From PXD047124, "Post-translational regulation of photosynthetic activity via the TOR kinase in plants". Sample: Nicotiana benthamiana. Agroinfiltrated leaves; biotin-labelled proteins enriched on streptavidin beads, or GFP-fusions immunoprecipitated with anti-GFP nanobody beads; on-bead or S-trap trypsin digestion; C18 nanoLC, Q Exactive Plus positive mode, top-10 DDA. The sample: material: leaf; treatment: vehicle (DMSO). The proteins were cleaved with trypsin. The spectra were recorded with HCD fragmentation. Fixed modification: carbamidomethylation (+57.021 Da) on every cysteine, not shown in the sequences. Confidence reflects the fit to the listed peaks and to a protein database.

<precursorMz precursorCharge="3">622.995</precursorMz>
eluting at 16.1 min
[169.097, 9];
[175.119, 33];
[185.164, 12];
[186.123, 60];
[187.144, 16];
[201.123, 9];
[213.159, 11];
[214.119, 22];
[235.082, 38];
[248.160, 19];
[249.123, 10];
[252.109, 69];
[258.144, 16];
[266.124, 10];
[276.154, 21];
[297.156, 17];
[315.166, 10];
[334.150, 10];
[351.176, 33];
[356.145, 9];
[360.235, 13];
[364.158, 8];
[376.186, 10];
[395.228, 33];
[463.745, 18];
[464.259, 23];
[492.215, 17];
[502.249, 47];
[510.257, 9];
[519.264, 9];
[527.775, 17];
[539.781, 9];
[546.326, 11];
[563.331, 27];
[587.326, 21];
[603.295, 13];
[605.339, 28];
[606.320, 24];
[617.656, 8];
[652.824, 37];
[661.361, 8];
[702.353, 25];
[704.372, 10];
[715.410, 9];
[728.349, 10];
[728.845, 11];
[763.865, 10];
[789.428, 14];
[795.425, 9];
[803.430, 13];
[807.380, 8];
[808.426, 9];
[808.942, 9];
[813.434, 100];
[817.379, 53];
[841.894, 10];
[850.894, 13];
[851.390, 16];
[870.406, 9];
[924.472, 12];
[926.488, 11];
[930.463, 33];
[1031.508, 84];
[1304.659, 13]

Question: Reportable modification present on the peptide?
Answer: None to report.

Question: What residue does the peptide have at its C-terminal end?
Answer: Lysine [K].

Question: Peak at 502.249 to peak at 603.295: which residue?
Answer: Here the gap is 101.046, a match for threonine (T) with its residue mass of 101.048.

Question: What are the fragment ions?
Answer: y(2) at 276.15, y(4) at 502.25, y(5) at 603.30, y(7) at 813.43, y(9)^2 at 539.78, y(11) at 1304.66, y(11)^2 at 652.82, y(12)^2 at 702.35, y(14)^2 at 808.43, b(2) at 252.11, b(3) at 351.18, b(4) at 464.26, b(5) at 563.33, b(7) at 789.43, b(8) at 926.49, b(8)^2 at 463.75, b(9)^2 at 527.78, y(2)-H2O at 258.14, y(7)-H2O at 795.43, y(8)-NH3 at 924.47, b(2)-NH3 at 235.08, b(3)-NH3 at 334.15, b(9)-NH3^2 at 519.26, int(VL-CO) at 185.16, int(VL) at 213.16, int(HQ) at 266.12, int(PEE) at 356.15, int(PEH) at 364.16, int(PEHQ) at 492.22

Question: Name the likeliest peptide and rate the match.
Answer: NHVLVPEHQPLTPEEK
Confidence: 99%

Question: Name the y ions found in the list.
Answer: y2, y4, y5, y7, y9, y11, y12 and y14.

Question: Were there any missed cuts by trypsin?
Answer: No missed sites.

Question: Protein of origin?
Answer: DNA-directed RNA polymerases II and IV subunit 5A-like (LOC104225432, A0A1U7WLI4, Nicotiana sylvestris), residues 137 to 152 (not unique: other genes encoding it, 4).

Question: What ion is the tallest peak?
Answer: Assignment for m/z 813.434: y(7), i.e. the last 7 residues (PLTPEEK), charge 1+.